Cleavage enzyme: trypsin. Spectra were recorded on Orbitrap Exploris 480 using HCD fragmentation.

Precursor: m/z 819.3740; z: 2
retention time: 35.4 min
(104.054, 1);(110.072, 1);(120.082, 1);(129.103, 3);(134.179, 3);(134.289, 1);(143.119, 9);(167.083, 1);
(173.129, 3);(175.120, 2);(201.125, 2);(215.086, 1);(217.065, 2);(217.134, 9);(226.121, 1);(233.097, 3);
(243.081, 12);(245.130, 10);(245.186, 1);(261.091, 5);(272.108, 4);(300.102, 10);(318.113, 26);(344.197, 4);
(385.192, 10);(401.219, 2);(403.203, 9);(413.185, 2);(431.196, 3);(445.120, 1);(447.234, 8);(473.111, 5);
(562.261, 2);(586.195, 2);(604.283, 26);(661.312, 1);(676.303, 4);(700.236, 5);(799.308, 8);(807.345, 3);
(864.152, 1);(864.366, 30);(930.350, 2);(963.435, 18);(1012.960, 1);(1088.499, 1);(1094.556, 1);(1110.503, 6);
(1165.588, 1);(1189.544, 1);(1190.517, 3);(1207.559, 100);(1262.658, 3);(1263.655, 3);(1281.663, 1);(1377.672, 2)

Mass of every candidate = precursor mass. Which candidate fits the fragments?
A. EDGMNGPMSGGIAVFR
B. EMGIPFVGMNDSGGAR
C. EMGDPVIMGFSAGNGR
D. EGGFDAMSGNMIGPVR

(B)
The matched b and y ions number 1 for A, 14 for B, 5 for C and 1 for D.

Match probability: 0.90
Assigned peaks: y12 (1207.559), y9 (864.366), b3 (318.113), y12++ (604.283), y10 (963.435), b2-H2O (243.081), b3-H2O (300.102), internal PF (245.130), a4 (403.203), internal PF-CO (217.134), y5 (447.234), y11 (1110.503), b2 (261.091), internal PFV (344.197), y7 (676.303), y8 (807.345), a2 (233.097), b4 (431.196), y14 (1377.672), y1 (175.120), b4-H2O (413.185), y6 (562.261), internal PFVG (401.219), y12-H2O (1189.544), immonium M (104.054), immonium F (120.082)